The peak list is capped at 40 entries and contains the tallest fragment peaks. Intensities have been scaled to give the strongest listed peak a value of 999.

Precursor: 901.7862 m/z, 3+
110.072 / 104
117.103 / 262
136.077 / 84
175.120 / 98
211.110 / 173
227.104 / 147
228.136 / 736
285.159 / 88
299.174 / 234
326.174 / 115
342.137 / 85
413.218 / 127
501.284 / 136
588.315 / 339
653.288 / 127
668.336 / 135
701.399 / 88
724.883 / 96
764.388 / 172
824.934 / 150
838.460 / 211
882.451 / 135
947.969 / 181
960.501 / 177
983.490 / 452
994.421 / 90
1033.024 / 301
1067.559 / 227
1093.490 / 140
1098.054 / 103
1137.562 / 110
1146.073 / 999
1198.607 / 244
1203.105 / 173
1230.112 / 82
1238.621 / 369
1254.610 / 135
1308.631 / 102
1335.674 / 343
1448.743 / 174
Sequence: VQANPEVAMDSIIHMTQHISPTQR - 0.99
Mods: none
Molecular formula: C114H187N35O37S2
Calculated monoisotopic mass: 2702.3269 Da
Mass error: +3.7 ppm
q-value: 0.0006
Source protein: Acetyl-CoA carboxylase 1 (ACACA, Q13085)
Residues: 2308-2331
Species: Homo sapiens
Order not shown by the fragments: V1-Q2, P5-E6, S11-I12, T16-Q17, P21-Q23
Annotation:
y1+	175.120
y4+	501.284
y5+	588.315
y6+	701.399
y7+	838.460
y9+	1067.559
y10+	1198.607
y11+	1335.674
y11++	668.336
y12+	1448.743
y12++	724.883
y14++	824.934
y15++	882.451
y16++	947.969
y17++	983.490
y18++	1033.024
y20++	1146.073
y21++	1203.105
y22++	1238.621
b2+	228.136
b3+	299.174
b4+	413.218
y20-NH3++	1137.562
y22-NH3++	1230.112
b2-NH3+	211.110
int. PE	227.104
int. PEV	326.174
immonium H	110.072

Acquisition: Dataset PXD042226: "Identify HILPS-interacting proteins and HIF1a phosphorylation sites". The material is from Homo sapiens. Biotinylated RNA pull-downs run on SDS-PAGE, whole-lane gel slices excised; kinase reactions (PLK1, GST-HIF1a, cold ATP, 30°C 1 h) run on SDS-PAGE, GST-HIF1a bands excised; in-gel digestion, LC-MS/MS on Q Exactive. Sample details: material: RNA pull-down eluate; treatment: bait: biotinylated antisense HILPS RNA (control). The peptides result from digestion with trypsin. MS2 spectra: HCD, acquired on Q Exactive.